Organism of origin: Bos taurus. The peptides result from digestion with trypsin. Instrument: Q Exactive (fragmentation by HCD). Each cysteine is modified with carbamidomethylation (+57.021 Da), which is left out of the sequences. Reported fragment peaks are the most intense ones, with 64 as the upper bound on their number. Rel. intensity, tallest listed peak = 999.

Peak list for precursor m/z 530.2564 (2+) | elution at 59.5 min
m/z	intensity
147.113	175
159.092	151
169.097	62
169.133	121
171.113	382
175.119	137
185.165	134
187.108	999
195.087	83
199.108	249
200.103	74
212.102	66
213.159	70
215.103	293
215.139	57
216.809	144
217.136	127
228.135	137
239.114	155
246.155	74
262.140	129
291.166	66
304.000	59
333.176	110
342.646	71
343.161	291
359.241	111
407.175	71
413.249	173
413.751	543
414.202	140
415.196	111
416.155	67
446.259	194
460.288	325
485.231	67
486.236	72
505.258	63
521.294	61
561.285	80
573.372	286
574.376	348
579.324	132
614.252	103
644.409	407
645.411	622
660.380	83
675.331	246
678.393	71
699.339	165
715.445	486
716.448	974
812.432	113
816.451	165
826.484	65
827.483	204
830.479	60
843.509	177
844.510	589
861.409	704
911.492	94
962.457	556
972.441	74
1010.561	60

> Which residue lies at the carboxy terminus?
K, lysine.

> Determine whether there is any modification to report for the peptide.
Negative.

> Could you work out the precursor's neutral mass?
Taking the proton mass 1.00728 off the m/z and then multiplying by 2 gives 1058.498 Da.

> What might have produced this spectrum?
PTWNDLADK, probability 90%

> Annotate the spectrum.
y1 (147.113), immonium W (159.092), a2 (171.113), b2 (199.108), y2 (262.140), y3 (333.176), int NDL (343.161), int WND (416.155), y4 (446.259), y5 (561.285), b5 (614.252), y6 (675.331), y7 (861.409), y8 (962.457)